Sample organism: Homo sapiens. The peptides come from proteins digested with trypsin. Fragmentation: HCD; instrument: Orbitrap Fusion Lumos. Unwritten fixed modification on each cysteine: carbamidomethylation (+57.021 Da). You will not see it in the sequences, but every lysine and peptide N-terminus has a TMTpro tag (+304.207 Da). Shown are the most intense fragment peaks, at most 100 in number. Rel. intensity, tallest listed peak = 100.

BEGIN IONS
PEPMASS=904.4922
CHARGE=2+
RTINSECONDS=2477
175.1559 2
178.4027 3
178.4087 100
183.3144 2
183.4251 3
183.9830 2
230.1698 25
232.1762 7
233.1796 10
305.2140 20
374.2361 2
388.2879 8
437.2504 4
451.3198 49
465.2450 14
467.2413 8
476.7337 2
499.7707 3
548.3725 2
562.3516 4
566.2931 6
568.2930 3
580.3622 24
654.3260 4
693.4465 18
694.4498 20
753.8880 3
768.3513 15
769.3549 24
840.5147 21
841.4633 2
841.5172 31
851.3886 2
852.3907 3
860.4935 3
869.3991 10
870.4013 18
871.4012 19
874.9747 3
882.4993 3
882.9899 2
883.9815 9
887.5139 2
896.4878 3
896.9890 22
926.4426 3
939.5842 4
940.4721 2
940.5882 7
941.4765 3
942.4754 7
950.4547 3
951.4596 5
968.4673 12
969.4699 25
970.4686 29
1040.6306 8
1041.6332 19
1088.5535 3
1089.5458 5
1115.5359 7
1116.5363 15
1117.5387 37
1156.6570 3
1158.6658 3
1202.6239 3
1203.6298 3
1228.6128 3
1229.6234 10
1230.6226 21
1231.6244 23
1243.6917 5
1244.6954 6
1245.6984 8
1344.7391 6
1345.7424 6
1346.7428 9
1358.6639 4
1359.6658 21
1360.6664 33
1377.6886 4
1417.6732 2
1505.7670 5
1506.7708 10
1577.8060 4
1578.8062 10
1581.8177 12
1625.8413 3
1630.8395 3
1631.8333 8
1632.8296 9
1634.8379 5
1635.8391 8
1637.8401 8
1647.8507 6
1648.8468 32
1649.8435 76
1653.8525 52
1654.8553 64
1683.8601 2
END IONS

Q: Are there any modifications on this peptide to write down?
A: No modifications to list.

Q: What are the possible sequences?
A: CTSDTVFLEK (confident, 99%)

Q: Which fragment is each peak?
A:
451.3198  y1+
580.3622  y2+
840.5147  y4+
305.2140  intact tag
693.4465  y3+
768.3513  b4+
465.2450  b1+
968.4673  b6+
869.3991  b5+
1040.6306  y6+
1115.5359  b7+
566.2931  b2+
562.3516  y2-H2O+
939.5842  y5+
437.2504  a1+
1228.6128  b8+
950.4547  b6-H2O+
851.3886  b5-H2O+
940.4721  a6+

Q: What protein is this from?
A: Keratinocyte differentiation factor 1 (KDF1, Q8NAX2), residues 262 to 271.

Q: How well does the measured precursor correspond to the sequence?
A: The calculated value is m/z 904.4914, and the resulting error is +0.9 ppm.

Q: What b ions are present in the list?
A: b1, b2, b4, b5, b6, b7 and b8.